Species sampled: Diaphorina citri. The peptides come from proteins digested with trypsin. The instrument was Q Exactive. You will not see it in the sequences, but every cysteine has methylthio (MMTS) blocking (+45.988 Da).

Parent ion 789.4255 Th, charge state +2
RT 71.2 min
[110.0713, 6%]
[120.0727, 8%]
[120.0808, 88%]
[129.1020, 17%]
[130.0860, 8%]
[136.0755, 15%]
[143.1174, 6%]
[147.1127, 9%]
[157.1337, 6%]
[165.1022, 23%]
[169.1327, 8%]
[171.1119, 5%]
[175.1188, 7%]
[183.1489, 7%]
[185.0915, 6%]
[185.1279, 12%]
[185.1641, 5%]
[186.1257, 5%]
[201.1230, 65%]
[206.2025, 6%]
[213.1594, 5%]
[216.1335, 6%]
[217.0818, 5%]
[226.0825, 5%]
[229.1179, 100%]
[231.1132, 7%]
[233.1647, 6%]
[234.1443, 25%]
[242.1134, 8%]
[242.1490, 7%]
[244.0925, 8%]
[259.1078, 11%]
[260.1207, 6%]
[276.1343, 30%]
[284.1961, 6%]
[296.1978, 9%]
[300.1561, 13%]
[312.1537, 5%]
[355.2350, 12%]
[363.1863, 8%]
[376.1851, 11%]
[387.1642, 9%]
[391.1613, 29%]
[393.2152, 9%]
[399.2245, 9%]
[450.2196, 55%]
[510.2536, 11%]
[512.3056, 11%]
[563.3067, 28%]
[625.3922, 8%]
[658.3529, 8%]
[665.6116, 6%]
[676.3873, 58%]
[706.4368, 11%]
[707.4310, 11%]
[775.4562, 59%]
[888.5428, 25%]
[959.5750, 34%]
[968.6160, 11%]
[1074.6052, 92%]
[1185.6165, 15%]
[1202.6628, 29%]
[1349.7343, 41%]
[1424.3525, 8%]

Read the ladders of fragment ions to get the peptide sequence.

Precursor record: m/z 789.4255 | charge 2+ | neutral mass 1576.836 Da.

y ladder, read from the C-terminal end, beginning with water plus a proton (19.018):
y1 147.1127: +128.0949 = K
y2 234.1443: +87.0316 = S
y3 363.1863: +129.0420 = E
y4 450.2196: +87.0333 = S
y5 563.3067: +113.0871 = L/I
y6 676.3873: +113.0806 = L/I
y7 775.4562: +99.0689 = V
y8 888.5428: +113.0866 = L/I
y9 959.5750: +71.0322 = A
y10 1074.6052: +115.0302 = D
y11 1202.6628: +128.0576 = Q
y12 1349.7343: +147.0715 = F
Gap between the last y ion and the whole peptide (MH+): 228.11 = possibly D + L/I, or E + V, or M + P

Reading from the N-terminal end, the b series starts at a proton (1.007):
b2 229.1179: +228.1106 = possibly D + L/I, or E + V, or M + P
b3 376.1851: +147.0672 = F

What the steps support is [228.1106]FQDALVLLSESK; they leave the rest open. I and L are not distinguished.

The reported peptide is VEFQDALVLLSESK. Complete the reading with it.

- VE: calculated 228.111, observed 228.1106
Its calculated mass is 1576.835 Da, and the precursor gives 1576.836.

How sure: very strong, 99%
Fragment matches:
- 147.11: y(1)
- 234.14: y(2)
- 363.19: y(3)
- 450.22: y(4)
- 563.31: y(5)
- 676.39: y(6)
- 775.46: y(7)
- 888.54: y(8)
- 959.58: y(9)
- 1074.61: y(10)
- 1202.66: y(11)
- 1349.73: y(12)
- 229.12: b(2)
- 376.19: b(3)
- 129.10: y(1)-H2O
- 130.09: y(1)-NH3
- 216.13: y(2)-H2O
- 201.12: a(2)
- 157.13: int AL-CO
- 185.13: int AL
- 185.16: int LV-CO
- 213.16: int LV
- 217.08: int SE
- 244.09: int QD
- 276.13: int FQ
- 284.20: int ALV
- 300.16: int DAL
- 391.16: int FQD
- 399.22: int DALV
- 120.08: imm. F